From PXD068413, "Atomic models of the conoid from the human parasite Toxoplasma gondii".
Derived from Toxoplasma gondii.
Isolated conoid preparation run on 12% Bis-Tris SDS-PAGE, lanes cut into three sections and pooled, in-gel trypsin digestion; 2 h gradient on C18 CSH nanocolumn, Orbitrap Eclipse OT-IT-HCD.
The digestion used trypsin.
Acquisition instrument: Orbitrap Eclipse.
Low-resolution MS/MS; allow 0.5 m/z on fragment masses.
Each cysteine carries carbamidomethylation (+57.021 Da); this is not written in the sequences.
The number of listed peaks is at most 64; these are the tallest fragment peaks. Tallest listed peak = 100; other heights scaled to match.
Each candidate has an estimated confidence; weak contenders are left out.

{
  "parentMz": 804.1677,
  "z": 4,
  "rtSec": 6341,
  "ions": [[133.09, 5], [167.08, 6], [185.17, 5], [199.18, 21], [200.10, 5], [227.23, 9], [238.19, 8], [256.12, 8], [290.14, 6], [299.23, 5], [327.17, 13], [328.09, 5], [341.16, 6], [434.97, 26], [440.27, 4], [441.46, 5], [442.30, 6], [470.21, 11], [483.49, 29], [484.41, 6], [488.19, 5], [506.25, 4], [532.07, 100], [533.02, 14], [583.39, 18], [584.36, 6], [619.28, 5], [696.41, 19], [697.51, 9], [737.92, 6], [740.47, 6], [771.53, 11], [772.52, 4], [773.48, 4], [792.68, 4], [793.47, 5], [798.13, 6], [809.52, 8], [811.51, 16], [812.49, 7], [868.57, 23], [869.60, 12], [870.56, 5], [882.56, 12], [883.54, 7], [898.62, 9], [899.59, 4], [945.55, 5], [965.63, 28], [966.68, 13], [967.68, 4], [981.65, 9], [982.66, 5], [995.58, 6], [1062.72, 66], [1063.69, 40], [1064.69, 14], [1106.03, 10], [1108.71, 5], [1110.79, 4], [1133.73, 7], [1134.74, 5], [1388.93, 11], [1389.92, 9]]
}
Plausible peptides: {"IIPNEEIIDAVCESELPSAAPPPPTIWVR": "90%"}
Formula: C145H229N35O45S | Precursor mass error: -0.3 ppm | Bonds covered: 9 of 28 | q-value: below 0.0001 | Observed mass: 3212.642 Da | Residues whose order the peaks leave open: P3-E6, I8-A10, V11-A19, P24-R29
Peaks accounted for: [(199.18, "a2"), (227.23, "b2"), (434.97, "y7 2+"), (442.30, "y3-H2O"), (483.49, "y8 2+"), (532.07, "y9 2+"), (696.41, "b6"), (697.51, "b6 iso1"), (771.53, "y6"), (772.52, "y6 iso1"), (809.52, "b7"), (868.57, "y7"), (869.60, "y7 iso1"), (965.63, "y8"), (966.68, "y8 iso1"), (1062.72, "y9"), (1063.69, "y9 iso1"), (1108.71, "b10"), (1133.73, "y10"), (1134.74, "y10 iso1"), (1388.93, "y13 or y25 2+")]